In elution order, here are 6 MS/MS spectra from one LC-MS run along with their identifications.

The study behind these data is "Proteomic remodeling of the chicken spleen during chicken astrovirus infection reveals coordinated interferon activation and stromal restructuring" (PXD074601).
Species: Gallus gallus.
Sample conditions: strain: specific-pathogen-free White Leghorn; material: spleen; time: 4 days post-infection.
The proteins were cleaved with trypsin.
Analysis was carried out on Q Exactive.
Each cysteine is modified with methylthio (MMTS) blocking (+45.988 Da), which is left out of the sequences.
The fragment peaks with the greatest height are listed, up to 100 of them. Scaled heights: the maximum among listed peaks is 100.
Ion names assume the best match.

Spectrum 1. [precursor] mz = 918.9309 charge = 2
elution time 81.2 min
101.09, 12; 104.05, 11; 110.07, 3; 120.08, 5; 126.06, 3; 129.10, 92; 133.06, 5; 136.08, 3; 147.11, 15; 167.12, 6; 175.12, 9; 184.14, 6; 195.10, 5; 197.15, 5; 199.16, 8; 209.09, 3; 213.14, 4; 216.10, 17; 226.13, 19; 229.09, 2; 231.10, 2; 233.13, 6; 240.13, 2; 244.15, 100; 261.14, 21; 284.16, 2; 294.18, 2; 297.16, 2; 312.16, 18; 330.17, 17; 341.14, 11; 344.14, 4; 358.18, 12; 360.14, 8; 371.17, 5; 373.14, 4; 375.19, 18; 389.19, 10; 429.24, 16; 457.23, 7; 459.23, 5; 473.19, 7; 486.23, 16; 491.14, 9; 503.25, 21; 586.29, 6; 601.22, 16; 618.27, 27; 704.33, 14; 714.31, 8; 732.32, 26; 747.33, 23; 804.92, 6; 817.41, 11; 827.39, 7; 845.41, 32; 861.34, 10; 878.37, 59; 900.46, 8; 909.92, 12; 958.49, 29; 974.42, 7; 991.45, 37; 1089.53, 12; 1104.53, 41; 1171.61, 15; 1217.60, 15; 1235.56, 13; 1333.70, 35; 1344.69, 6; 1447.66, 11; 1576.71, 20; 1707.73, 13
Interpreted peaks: [(147.11, "y1 +K"), (503.25, "y4 +QNN"), (618.27, "y5 +D"), (747.33, "y6 +E"), (878.37, "y7 +M"), (991.45, "y8 +I"), (1104.53, "y9 +L"), (1217.60, "y10 +I"), (1447.66, "y12 +DD"), (1576.71, "y13 +E"), (1707.73, "y14 +M"), (389.19, "b3 +KME"), (732.32, "b6 +DDI"), (845.41, "b7 +L"), (958.49, "b8 +I"), (1089.53, "b9 +M"), (129.10, "y1-H2O"), (486.23, "y4-NH3"), (861.34, "y7-NH3"), (974.42, "y8-NH3"), (371.17, "b3-H2O"), (601.22, "b5-H2O"), (714.31, "b6-H2O"), (827.39, "b7-H2O"), (704.33, "a6"), (817.41, "a7"), (909.92, "p-NH3++"), (229.09, "internal NN"), (344.14, "internal DDI"), (373.14, "internal EDQ"), (457.23, "internal DDIL"), (473.19, "internal EDDI"), (491.14, "internal MEDD"), (104.05, "immonium M")]
ID: KMEDDILIMEDQNNK via the M+1 peak (confident)
PTMs: none
Calculated monoisotopic mass: 1834.8441 Da
Backbone bonds with an ion: 11 of 14
Taxon: Gallus gallus
Precursor neutral mass: 1835.847 Da (M+1 peak)

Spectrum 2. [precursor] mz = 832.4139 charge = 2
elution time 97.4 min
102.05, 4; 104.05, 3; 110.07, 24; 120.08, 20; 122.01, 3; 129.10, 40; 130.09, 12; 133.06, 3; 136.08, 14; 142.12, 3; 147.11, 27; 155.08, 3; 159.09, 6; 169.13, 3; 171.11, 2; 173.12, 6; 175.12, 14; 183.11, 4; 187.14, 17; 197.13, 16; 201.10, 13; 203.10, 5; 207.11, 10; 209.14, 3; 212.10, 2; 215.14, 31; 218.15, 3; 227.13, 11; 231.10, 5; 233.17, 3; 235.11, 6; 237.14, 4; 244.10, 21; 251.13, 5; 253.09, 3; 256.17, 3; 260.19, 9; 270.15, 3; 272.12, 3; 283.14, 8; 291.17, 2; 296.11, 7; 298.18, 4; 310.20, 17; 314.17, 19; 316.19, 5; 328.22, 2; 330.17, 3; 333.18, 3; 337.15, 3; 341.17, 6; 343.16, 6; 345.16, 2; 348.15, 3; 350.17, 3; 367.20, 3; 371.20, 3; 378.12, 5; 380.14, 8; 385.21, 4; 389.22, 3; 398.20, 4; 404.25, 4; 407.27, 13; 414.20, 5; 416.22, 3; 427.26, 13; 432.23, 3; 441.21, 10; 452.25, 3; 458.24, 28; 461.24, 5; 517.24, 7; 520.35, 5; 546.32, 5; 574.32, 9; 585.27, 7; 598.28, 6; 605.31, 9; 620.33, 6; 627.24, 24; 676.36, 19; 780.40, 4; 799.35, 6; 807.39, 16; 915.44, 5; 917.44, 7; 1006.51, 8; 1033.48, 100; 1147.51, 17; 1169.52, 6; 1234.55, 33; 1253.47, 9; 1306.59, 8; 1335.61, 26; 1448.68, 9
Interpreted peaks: [(175.12, "y1 +R"), (458.24, "y4 +PGE"), (605.31, "y5 +F"), (807.39, "y7 +MA"), (1033.48, "y9 +PE"), (517.24, "y9++"), (1147.51, "y10 +N"), (1234.55, "y11 +S"), (1335.61, "y12 +T"), (1448.68, "y13 +I"), (215.14, "b2 +IT"), (328.22, "b3 +I"), (441.21, "y4-NH3"), (197.13, "b2-H2O"), (187.14, "a2"), (298.18, "internal TIT-H2O"), (316.19, "internal TIT"), (416.22, "internal ITSN"), (104.05, "immonium M"), (120.08, "immonium F")]
ID: ITITSNPEMAFPGER via the M+1 peak (confident)
PTMs: none
Calculated monoisotopic mass: 1661.8083 Da
Backbone bonds with an ion: 9 of 14
Taxon: Gallus gallus
Precursor neutral mass: 1662.813 Da (M+1 peak)

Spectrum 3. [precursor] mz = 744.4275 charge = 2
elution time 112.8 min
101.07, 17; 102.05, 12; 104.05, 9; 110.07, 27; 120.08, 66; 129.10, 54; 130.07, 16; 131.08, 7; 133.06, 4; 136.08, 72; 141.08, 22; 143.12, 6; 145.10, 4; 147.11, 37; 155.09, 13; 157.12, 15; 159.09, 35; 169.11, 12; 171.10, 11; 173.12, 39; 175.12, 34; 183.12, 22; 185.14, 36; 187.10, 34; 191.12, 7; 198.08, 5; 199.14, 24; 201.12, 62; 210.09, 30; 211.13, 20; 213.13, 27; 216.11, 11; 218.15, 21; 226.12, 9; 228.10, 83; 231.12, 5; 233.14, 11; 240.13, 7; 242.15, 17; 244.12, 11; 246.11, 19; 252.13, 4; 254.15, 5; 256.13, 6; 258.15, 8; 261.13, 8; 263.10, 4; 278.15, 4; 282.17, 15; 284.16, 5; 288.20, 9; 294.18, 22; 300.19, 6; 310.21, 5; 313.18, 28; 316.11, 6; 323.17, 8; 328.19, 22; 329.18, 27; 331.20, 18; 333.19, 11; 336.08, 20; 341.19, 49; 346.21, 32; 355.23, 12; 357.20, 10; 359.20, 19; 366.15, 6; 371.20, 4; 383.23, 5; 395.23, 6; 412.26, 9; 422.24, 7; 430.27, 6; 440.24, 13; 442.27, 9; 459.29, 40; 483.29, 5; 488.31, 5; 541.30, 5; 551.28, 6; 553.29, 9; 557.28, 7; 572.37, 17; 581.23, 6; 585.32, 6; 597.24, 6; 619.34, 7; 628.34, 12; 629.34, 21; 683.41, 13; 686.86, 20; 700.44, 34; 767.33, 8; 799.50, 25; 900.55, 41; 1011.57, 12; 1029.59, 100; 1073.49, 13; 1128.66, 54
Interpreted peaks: [(147.11, "y1 +K"), (218.15, "y2 +A"), (346.21, "y3 +Q"), (459.29, "y4 +L"), (700.44, "y6 +QI"), (799.50, "y7 +V"), (900.55, "y8 +T"), (1029.59, "y9 +E"), (1128.66, "y10 +V"), (246.11, "b3 +GTS"), (359.20, "b4 +L"), (329.18, "y3-NH3"), (683.41, "y6-NH3"), (131.08, "a2"), (331.20, "a4"), (300.19, "internal SLV"), (313.18, "internal LQA"), (355.23, "internal QIL"), (483.29, "internal QILQ"), (101.07, "immonium Q"), (102.05, "immonium E")]
ID: GTSLVETVQILQAK via the M+1 peak (confident)
PTMs: none
Calculated monoisotopic mass: 1485.8403 Da
Backbone bonds with an ion: 10 of 13
Taxon: Gallus gallus
Precursor neutral mass: 1486.840 Da (M+1 peak)

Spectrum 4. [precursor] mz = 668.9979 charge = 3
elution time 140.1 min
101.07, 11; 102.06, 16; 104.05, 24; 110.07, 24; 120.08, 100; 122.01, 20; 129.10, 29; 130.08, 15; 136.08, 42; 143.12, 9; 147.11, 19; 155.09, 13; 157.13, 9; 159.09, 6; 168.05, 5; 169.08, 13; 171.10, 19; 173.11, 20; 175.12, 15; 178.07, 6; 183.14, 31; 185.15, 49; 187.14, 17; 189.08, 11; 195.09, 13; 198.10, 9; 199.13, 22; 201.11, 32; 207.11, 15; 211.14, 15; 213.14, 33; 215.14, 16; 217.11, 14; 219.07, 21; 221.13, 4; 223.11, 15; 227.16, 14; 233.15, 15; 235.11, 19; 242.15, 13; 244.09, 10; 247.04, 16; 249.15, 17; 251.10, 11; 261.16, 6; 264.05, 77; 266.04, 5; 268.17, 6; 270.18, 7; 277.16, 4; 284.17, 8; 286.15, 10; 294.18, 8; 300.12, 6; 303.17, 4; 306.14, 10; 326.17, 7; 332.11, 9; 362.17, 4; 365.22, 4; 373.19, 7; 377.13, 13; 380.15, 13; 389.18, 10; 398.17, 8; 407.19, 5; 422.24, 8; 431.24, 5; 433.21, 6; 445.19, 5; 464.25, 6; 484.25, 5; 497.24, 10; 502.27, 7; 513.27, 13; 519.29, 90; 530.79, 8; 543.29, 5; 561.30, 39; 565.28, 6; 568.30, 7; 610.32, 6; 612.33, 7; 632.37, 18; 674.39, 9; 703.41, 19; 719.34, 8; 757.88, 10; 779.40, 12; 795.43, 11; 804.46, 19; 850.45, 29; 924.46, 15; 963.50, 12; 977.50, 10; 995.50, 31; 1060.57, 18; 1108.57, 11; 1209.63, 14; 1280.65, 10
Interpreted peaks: [(147.11, "y1 +K"), (284.17, "y2 +H"), (431.24, "y3 +F"), (568.30, "y4 +H"), (795.43, "y6 +IN"), (924.46, "y7 +E"), (995.50, "y8 +A"), (1108.57, "y9 +L"), (1209.63, "y10 +T"), (1280.65, "y11 +A"), (757.88, "y13++ +SF"), (543.29, "y14+++ +I"), (264.05, "b2 +CN"), (377.13, "b3 +I"), (977.50, "y8-H2O"), (122.01, "a1"), (306.14, "internal SFA"), (407.19, "internal SFAT"), (102.06, "immonium E"), (110.07, "immonium H"), (120.08, "immonium F")]
ID: CNIISFATLAEINHFHK via the M+1 peak (confident)
PTMs: only the fixed ones
Calculated monoisotopic mass: 2002.9757 Da
Backbone bonds with an ion: 13 of 16
Taxon: Gallus gallus
Precursor neutral mass: 2003.972 Da (M+1 peak)

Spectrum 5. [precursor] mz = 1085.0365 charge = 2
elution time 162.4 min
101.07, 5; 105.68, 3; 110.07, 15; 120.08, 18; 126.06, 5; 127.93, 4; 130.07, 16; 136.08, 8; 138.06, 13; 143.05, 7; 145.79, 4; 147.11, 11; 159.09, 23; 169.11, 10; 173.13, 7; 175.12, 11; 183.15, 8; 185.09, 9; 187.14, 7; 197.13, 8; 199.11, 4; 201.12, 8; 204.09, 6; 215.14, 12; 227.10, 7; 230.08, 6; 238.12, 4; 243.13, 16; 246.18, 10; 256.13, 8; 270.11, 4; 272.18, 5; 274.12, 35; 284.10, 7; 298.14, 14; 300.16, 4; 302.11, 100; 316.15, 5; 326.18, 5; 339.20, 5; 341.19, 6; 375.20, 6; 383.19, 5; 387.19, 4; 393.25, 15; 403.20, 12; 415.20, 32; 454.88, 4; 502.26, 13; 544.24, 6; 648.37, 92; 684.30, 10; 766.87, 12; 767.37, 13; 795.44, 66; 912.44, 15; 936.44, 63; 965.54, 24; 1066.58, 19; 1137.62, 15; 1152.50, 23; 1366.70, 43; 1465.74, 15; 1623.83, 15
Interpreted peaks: [(147.11, "y1 +K"), (246.18, "y2 +V"), (393.25, "y3 +F"), (648.37, "y6 +PSA"), (795.44, "y7 +F"), (965.54, "y9 +GI"), (1066.58, "y10 +T"), (1137.62, "y11 +A"), (1366.70, "y13 +ND"), (1465.74, "y14 +V"), (1623.83, "y16 +GT"), (302.11, "b2 +DW"), (415.20, "b3 +L"), (544.24, "b4 +E"), (284.10, "b2-H2O"), (684.30, "b6-H2O"), (274.12, "a2"), (173.13, "internal TV-CO"), (185.09, "internal PS"), (201.12, "internal TV"), (230.08, "internal ND"), (238.12, "internal PSA-H2O"), (243.13, "internal LE"), (256.13, "internal PSA"), (300.16, "internal LEG"), (403.20, "internal FPSA"), (502.26, "internal PSAFV"), (120.08, "immonium F"), (159.09, "immonium W")]
ID: DWLEGTVNDATGIFPSAFVK via the M+2 peak (confident)
PTMs: none
Calculated monoisotopic mass: 2166.0633 Da
Backbone bonds with an ion: 13 of 19
Precursor neutral mass: 2168.058 Da (M+2 peak)

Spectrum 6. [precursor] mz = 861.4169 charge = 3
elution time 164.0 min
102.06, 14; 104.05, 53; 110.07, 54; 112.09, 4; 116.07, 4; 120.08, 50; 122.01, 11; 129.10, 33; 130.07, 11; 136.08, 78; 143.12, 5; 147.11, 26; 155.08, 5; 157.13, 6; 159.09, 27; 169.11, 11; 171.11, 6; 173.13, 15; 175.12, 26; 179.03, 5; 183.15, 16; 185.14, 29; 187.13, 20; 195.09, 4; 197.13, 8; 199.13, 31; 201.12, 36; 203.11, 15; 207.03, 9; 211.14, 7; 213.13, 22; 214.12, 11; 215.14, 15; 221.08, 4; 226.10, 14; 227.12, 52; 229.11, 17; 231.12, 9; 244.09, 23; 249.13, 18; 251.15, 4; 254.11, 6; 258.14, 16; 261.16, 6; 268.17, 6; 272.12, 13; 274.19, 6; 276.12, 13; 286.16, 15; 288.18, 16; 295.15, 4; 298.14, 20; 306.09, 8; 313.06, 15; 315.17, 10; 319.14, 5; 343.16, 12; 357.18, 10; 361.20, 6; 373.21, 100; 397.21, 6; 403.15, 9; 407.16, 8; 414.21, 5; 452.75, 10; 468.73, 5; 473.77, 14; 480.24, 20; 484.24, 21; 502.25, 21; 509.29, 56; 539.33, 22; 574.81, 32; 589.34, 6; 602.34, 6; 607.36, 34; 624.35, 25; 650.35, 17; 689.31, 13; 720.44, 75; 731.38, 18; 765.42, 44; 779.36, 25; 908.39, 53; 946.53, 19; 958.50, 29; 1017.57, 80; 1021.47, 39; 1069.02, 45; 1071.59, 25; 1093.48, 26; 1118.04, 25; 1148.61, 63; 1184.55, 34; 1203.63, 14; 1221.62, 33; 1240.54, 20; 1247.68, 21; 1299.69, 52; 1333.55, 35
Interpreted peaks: [(147.11, "y1 +K"), (373.21, "y3 +PE"), (502.25, "y4 +E"), (779.36, "y6 +NY"), (908.39, "y7 +E"), (1184.55, "y9 +YL"), (1333.55, "y10 +C"), (201.12, "b2 +SI"), (607.36, "b6"), (720.44, "b7 +L"), (946.53, "b9 +PE"), (473.77, "b9++"), (1017.57, "b10 +A"), (509.29, "b10++"), (1148.61, "b11 +M"), (574.81, "b11++"), (1247.68, "b12 +V"), (624.35, "b12++"), (129.10, "y1-H2O"), (258.14, "y2-H2O"), (484.24, "y4-H2O"), (589.34, "b6-H2O"), (173.13, "a2"), (143.12, "internal LG-CO"), (171.11, "internal LG"), (195.09, "internal GH"), (211.14, "internal LP"), (231.12, "internal MV"), (244.09, "internal EN"), (298.14, "internal PEA"), (357.18, "internal LEN"), (407.16, "internal ENY"), (102.06, "immonium E"), (104.05, "immonium M"), (110.07, "immonium H"), (136.08, "immonium Y")]
ID: SILGHVLPEAMVCYLENYEPEK via the M+2 peak (confident)
PTMs: only the fixed ones
Calculated monoisotopic mass: 2579.2110 Da
Backbone bonds with an ion: 13 of 21
Taxon: Gallus gallus
Precursor neutral mass: 2581.229 Da (M+2 peak)